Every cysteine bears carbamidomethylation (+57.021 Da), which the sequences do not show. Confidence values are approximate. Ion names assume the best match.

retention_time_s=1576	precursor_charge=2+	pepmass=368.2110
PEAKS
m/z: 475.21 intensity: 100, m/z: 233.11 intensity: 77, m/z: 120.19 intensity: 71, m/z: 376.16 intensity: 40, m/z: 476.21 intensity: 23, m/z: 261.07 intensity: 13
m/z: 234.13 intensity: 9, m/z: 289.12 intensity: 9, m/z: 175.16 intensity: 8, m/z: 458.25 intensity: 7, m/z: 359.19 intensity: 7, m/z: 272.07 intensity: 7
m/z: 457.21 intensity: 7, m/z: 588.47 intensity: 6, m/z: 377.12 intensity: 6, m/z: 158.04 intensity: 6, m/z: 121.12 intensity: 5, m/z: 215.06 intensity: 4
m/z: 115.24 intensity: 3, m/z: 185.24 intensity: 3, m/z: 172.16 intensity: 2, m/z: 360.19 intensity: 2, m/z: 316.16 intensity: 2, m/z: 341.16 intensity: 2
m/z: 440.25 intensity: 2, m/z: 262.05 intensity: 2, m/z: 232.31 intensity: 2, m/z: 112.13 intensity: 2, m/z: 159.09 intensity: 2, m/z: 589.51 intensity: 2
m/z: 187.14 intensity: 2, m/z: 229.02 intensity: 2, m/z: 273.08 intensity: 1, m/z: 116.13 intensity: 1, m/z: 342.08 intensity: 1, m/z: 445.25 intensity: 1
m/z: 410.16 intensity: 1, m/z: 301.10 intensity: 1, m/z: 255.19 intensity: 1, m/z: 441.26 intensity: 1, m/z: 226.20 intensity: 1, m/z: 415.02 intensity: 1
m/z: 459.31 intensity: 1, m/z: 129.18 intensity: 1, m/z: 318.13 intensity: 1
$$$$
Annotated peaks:
  175.16 y_1
  289.12 y_3
  376.16 y_4
  475.21 y_5
  261.07 b_2
  158.04 y_1-NH3
  215.06 y_2-NH3
  272.07 y_3-NH3
  457.21 y_5-H2O
  458.25 y_5-NH3
  233.11 a_2
  377.12 y_4 M+1
  459.31 y_5-NH3 M+1
  476.21 y_5 M+1
Assignment: FIVSGGR (confidence 99%)
Formula: C33H54N10O9 | Theoretical neutral mass: 734.4075 Da | Precursor mass error: -0.1 ppm | Cleavages seen: 4 of 6 | Order not shown by the fragments: F1-I2

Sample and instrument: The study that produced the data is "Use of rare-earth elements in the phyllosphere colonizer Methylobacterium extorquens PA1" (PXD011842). This one is from Methylorubrum extorquens PA1. Experimental condition: strain: PA1; material: bacterial cells. Enzymatic digestion was performed using trypsin. Spectra from Orbitrap Fusion, fragmentation method HCD. Fragments were measured at unit resolution, so match them within 0.5 m/z.